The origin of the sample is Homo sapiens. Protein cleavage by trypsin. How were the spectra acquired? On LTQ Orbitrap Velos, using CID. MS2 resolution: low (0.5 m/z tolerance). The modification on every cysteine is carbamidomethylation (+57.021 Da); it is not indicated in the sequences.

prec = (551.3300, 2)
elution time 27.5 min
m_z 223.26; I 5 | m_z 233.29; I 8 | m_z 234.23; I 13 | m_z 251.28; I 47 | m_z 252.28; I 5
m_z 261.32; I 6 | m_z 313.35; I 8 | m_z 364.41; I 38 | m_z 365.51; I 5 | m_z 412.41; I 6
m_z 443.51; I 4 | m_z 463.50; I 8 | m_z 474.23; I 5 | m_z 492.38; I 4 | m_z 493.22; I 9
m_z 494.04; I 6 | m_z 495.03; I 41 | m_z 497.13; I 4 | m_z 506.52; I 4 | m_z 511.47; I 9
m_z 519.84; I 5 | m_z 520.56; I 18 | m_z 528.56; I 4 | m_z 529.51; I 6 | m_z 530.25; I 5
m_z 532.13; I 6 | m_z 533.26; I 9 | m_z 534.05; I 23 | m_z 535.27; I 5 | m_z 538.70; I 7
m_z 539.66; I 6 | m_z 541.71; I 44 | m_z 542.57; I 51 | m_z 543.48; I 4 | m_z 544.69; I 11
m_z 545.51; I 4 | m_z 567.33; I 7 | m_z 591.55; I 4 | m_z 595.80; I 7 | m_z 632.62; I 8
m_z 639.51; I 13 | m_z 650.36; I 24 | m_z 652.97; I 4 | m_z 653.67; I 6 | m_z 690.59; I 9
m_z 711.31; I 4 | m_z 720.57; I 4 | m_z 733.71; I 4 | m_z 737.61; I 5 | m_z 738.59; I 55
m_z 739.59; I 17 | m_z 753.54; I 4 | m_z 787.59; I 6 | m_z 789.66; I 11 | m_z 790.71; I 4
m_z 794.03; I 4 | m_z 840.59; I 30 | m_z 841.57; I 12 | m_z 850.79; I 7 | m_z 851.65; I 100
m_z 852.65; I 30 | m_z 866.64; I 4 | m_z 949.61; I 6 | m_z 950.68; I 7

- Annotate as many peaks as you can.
  313.35 [y2 +CK[Label:13C(6)]], 412.41 [y3 +V], 511.47 [y4 +V], 639.51 [y5 +Q], 738.59 [y6 +V], 851.65 [y7 +I], 495.03 [y8++ +H], 251.28 [b2 +LH], 364.41 [b3 +I], 463.50 [b4 +V], 591.55 [b5 +Q], 690.59 [b6 +V], 789.66 [b7 +V], 949.61 [b8 +C], 720.57 [y6-H2O], 233.29 [b2-H2O], 234.23 [b2-NH3], 223.26 [a2], 542.57 [parent-H2O++], 365.51 [b3 13C], 739.59 [y6 13C], 790.71 [b7 13C], 852.65 [y7 13C]

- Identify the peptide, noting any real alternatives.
  1) LHIVQVVCK[Label:13C(6)] [0.99]

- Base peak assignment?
  The peak at m/z 851.65 is the ion y7, which here means the last 7 residues (IVQVVCK), charge 1+.

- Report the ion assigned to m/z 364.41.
  m/z 364.41 = b3; the first 3 residues (LHI), charge 1+.

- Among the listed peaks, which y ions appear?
  y2, y3, y4, y5, y6, y7 and y8.